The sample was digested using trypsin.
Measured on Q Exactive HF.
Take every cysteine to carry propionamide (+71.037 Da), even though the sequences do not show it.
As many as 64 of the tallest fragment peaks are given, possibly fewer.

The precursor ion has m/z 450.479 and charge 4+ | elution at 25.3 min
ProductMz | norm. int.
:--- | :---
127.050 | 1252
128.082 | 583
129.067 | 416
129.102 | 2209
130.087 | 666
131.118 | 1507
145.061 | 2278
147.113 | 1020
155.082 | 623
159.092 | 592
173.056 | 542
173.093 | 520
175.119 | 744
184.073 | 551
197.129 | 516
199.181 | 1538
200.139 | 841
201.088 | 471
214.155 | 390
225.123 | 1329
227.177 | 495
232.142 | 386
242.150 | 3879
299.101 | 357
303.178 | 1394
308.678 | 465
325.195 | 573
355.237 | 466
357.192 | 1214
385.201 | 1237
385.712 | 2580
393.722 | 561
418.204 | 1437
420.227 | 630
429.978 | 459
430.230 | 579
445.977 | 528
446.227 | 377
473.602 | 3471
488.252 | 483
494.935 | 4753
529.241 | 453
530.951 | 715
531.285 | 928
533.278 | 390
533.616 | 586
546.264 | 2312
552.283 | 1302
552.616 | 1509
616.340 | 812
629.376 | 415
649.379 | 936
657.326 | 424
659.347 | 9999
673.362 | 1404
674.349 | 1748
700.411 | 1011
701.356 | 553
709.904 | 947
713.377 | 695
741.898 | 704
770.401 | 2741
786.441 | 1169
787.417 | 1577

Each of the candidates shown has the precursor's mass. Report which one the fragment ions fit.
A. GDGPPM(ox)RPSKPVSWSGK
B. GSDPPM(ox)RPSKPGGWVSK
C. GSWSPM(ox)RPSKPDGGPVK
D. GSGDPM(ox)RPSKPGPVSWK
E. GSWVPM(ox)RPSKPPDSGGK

D = GSGDPM(ox)RPSKPGPVSWK. The b and y ion matches total 2 for A, 5 for B, 3 for C, 11 for D and 5 for E.

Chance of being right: 99%
Ion assignments: 127.05 b2-18 | 129.10 y1-18 | 130.09 y1-17 | 145.06 b2 | 147.11 y1 | 159.09 immonium W | 184.07 b3-18 | 299.10 b4-18 | 308.68 y5(2+) | 385.71 y7(2+) | 420.23 y3 | 445.98 p-18(4+) | 446.23 p-17(4+) | 494.94 y13(3+) | 533.28 y14(3+) | 533.62 y14(3+) 13C | 552.28 y15(3+) | 552.62 y15(3+) 13C | 616.34 y5 | 673.36 y6 | 709.90 y13-64(2+) | 713.38 PM(ox)RPSK internal | 741.90 y13(2+)